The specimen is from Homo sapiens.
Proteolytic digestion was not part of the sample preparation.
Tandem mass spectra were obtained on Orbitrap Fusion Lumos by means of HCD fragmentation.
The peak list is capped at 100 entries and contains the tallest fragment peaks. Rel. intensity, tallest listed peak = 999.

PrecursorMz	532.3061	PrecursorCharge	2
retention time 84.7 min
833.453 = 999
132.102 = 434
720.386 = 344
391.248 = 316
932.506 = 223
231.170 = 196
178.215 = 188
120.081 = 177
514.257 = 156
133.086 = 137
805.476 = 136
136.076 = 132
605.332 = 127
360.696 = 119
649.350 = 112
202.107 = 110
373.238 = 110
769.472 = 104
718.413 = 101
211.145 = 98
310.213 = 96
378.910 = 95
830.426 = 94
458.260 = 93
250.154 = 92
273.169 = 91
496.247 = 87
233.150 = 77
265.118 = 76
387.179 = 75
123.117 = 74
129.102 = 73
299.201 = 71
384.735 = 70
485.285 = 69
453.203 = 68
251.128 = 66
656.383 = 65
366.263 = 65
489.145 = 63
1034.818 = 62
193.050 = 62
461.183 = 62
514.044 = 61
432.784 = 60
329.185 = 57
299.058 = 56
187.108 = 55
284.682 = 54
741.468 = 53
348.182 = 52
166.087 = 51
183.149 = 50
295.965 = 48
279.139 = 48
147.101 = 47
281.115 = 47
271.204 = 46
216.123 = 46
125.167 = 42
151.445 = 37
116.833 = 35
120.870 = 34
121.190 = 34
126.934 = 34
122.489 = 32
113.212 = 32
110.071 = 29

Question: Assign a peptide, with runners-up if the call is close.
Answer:
1) KTLDFIDVL, almost certain

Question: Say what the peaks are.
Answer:
immonium F: 120.081
y1: 132.102
y2: 231.170
b4: 458.260
b5: 605.332
b6: 718.413
b8: 932.506

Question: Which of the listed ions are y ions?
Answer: y1 and y2.

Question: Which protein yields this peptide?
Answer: Cytochrome P450 4F2 (CYP4F2, P78329), residues 294 to 302; it is shared, with other genes numbering 5.